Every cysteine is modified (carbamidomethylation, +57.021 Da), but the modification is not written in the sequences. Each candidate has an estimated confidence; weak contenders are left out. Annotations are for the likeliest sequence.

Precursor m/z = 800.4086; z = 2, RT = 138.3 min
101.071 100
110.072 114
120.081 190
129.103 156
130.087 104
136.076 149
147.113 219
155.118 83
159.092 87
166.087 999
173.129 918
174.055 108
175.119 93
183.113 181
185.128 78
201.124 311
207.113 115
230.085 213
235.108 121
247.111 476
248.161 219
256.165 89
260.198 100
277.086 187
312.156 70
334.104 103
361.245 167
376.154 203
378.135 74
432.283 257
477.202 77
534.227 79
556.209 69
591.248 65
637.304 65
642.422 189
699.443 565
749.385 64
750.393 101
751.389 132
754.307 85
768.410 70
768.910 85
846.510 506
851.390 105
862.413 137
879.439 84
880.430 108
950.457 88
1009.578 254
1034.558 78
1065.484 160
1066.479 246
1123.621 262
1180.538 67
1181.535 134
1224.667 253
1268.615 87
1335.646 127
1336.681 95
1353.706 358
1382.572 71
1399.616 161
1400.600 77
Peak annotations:
120.081: imm. F
129.103: y1-H2O
130.087: y1-NH3
136.076: imm. Y
147.113: y1
183.113: b2-CH4SO
185.128: int IA
247.111: b2
248.161: y2
277.086: int M[+15.9949]E
312.156: b3-CH4SO
361.245: y3
376.154: b3
378.135: int M[+15.9949]ET
432.283: y4
477.202: b4
591.248: b5
642.422: y6
699.443: y7
754.307: b6
768.410: precursor-CH4SO++
768.910: precursor-CH4SO++ isotope
846.510: y8
1009.578: y9
1123.621: y10
1224.667: y11
1335.646: b12-NH3
1336.681: y12-NH3
1353.706: y12
Call: VM[+15.9949]ETNYFGPIALTK
Conf.: 0.99
Elemental formula: C73H114N16O22S
Theoretical neutral mass: 1598.8014 Da
Protein match: Dehydrogenase/reductase SDR family member 7B (DHRS7B, F1NH35)
Observed mass: 1598.803 Da

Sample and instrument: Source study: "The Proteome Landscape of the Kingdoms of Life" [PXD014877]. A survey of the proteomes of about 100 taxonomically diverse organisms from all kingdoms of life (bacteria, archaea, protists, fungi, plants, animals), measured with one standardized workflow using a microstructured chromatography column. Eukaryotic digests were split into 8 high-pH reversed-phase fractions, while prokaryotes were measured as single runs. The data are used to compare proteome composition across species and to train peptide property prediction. Digest: trypsin. Which instrument and fragmentation? Q Exactive and HCD.